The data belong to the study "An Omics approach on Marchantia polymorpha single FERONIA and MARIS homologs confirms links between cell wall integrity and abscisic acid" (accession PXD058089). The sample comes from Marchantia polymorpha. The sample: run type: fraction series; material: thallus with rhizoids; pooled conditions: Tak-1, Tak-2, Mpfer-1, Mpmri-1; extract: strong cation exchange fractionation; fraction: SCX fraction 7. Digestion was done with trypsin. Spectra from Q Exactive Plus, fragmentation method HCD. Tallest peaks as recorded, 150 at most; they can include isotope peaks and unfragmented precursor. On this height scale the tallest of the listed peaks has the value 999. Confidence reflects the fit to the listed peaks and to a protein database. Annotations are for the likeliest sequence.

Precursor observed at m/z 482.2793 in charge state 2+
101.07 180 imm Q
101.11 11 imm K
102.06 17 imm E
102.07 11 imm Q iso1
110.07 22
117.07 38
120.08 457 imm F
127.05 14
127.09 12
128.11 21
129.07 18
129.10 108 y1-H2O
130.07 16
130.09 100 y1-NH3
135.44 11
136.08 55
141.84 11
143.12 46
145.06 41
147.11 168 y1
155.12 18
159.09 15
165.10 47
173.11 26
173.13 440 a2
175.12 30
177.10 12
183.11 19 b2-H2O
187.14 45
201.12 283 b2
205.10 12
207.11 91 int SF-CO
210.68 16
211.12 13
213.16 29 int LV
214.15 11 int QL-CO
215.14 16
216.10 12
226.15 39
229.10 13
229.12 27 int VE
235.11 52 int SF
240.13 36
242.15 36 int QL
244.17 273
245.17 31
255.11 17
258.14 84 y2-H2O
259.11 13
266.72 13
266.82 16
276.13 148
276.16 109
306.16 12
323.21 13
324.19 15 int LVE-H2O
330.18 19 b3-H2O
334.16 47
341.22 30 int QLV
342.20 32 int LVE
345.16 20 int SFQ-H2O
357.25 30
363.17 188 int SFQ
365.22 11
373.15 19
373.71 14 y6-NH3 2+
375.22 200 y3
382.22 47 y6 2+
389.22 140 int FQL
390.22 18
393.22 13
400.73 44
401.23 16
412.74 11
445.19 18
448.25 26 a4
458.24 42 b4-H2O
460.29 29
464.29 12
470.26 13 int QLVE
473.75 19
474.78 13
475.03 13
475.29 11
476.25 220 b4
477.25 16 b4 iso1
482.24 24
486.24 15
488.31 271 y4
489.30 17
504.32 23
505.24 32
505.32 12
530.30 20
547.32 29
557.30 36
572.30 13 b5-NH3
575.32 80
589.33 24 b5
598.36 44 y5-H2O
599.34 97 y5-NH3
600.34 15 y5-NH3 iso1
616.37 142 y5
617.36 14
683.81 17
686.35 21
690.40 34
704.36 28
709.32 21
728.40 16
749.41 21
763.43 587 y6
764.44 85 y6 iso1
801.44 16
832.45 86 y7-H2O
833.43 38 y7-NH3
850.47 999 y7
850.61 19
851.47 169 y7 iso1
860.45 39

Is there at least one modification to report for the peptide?
None.

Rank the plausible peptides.
ISFQLVEK
Confidence in the match: 0.99
Other contenders: none

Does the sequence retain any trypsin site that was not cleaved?
None present.